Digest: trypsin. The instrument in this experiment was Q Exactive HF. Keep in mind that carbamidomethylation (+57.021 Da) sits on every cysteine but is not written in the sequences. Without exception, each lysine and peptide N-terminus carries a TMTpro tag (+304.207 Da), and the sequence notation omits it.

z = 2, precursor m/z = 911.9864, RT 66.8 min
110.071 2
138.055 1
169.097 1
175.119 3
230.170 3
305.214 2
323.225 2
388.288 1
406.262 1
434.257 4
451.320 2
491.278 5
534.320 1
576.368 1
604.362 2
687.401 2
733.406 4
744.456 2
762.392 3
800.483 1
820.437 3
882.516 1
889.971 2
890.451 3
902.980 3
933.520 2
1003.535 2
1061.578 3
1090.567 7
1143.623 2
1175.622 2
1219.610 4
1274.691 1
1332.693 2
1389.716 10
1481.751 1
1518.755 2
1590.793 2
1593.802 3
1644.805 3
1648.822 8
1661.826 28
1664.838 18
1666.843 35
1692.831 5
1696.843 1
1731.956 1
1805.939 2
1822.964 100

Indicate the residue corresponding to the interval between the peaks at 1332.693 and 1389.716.
The peaks are 57.023 apart, matching glycine (G) with residue mass 57.021.

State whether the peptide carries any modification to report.
No modifications to list.

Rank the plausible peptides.
EGLESLQGGVCLTR
Conf.: secure

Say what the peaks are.
175.12: y1; 762.39: y7; 890.45: y8; 1003.54: y9; 1090.57: y10; 1219.61: y11; 1332.69: y12; 1389.72: y13; 434.26: b1; 491.28: b2; 604.36: b3; 733.41: b4; 820.44: b5; 933.52: b6; 1061.58: b7; 1175.62: b9; 1274.69: b10; 406.26: a1; 576.37: a3; 902.98: parent-H2O^2; 1822.96: parent; 305.21: whole tag

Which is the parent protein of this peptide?
Ephrin B3 (Efnb3, A0ABK0LLF6), residues 178 to 191.